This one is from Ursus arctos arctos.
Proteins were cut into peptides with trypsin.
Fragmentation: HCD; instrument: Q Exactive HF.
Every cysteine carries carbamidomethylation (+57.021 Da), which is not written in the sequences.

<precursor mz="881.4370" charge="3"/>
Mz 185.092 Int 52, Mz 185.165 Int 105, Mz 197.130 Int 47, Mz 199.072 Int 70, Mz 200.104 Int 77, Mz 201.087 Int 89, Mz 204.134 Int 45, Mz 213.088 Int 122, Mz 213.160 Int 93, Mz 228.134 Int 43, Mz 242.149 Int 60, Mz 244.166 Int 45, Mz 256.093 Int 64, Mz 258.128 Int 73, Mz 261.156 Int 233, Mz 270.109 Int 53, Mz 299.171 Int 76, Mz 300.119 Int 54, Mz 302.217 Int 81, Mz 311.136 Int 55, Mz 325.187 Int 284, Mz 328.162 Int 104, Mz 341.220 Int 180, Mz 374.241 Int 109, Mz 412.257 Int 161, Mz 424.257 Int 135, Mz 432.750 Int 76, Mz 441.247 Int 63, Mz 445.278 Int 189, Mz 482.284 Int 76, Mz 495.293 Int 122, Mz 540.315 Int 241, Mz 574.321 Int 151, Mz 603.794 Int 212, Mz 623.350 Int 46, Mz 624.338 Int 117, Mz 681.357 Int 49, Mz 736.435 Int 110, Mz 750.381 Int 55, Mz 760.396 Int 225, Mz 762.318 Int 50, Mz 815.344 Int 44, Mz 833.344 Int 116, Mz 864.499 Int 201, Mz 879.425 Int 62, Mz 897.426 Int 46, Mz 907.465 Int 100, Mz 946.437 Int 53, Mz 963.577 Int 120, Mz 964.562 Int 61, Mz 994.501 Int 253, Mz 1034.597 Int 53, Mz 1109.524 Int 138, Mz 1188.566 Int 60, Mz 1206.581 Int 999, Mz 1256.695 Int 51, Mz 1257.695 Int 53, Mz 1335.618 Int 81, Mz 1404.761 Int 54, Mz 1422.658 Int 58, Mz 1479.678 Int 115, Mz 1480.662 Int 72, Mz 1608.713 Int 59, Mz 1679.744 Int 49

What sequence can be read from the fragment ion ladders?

The neutral mass is 2641.289 Da for the 3+ precursor at m/z 881.4370.

From the C-terminus, the y series, with water plus one proton (19.018) as its origin:
y2 204.134: +185.116 = a gap consistent with G + K
y3 261.156: +57.022 = G
y4 374.241: +113.085 = L/I
y5 445.278: +71.037 = A
y6 574.321: +129.043 = E
y7 760.396: +186.075 = W
y8 907.465: +147.069 = F
y9 994.501: +87.036 = S
y10 1109.524: +115.023 = D
y11 1206.581: +97.057 = P
y12 1335.618: +129.037 = E
y13 1422.658: +87.040 = S
y14 1479.678: +57.020 = G
y15 1608.713: +129.035 = E
y16 1679.744: +71.031 = A
From: last y ion; to: whole peptide (MH+); difference: 962.55 = residues left unassigned

b-ion series, N-terminus onward, starting at 1.007 (a proton):
b2 213.160: +212.153 = a gap consistent with L/I + V
b3 341.220: +128.060 = Q
b4 412.257: +71.037 = A
b5 540.315: +128.058 = Q
b7 736.435: +196.120 = a gap consistent with P + V
b8 864.499: +128.064 = Q
b10 1034.597: +170.098 = a gap consistent with A + V, or G + L/I

b 864.499 plus y 1679.744 differs from the neutral mass plus two protons by 99.06 = V

Sequence with mass gaps: [212.153]QAQ[196.120]QVAEGSEPDSFWEALG[185.116]. L stands for leucine or isoleucine, which have the same mass.

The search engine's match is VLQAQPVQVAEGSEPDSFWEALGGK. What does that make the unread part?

VL accounts for the 212.153 gap (calc. 212.152).
PV accounts for the 196.120 gap (calc. 196.121).
GK accounts for the 185.116 gap (calc. 185.116).
The whole peptide comes to 2641.302 Da, against 2641.289 measured.

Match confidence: 90%
Interpreted peaks:
1206.581 y11
325.187 int QPV
994.501 y9
540.315 b5
261.156 y3
760.396 y7
603.794 y11(2+)
864.499 b8
445.278 y5
341.220 b3
412.257 b4
574.321 y6
1109.524 y10
424.257 int PVQV
495.293 int PVQVA
213.088 int PD
624.338 int PVQVAE
1479.678 y14
736.435 b7
374.241 y4
185.165 a2
328.162 int QAQ
907.465 y8
213.160 b2
201.087 int AE
1335.618 y12
200.104 int QA
299.171 int QVA
441.247 int LQAQ
242.149 int LQ
1188.566 y11-H2O
1608.713 y15
1422.658 y13
300.119 int PDS
1034.597 b10
185.092 int PD-CO
1679.744 y16
197.130 int PV
204.134 y2
228.134 int VQ